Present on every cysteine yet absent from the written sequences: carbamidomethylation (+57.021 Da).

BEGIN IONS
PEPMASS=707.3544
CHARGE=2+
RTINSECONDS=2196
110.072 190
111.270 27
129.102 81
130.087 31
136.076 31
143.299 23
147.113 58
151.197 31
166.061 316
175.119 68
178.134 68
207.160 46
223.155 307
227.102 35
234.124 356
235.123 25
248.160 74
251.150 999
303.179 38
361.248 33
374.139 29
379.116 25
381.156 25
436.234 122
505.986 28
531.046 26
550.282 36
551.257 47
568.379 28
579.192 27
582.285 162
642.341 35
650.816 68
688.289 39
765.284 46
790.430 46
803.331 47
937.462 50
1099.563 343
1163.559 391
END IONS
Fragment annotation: y1 = 147.11 | y2 = 248.16 | y3 = 361.25 | y7 = 790.43 | y8 = 937.46 | y10 = 1163.56 | y10 2+ = 582.29 | y11 2+ = 650.82 | b2 = 251.15 | y1-H2O = 129.10 | y1-NH3 = 130.09 | y10-CH4SO = 1099.56 | y10-CH4SO 2+ = 550.28 | a2 = 223.16 | PE internal = 227.10 | PEM(+15.99) internal = 374.14 | imm(H) = 110.07
Match: LHPEM(+15.99)SNLDLTK, very high, 99%
Precursor mass error: -1.9 ppm
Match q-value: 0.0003
Taxon: Mus musculus
Order not shown by the fragments: P3-E4, S6-D9

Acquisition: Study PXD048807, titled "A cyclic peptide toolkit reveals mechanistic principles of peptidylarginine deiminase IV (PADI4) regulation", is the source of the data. Biological source: Mus musculus. Conditions of this sample: strain: E14 mouse embryonic stem cells; material: cell lysate; genotype: stable expression of human PADI4; extract: cyclic peptide pull-down. Protease used: trypsin. Note that the data were acquired on Q Exactive with HCD fragmentation.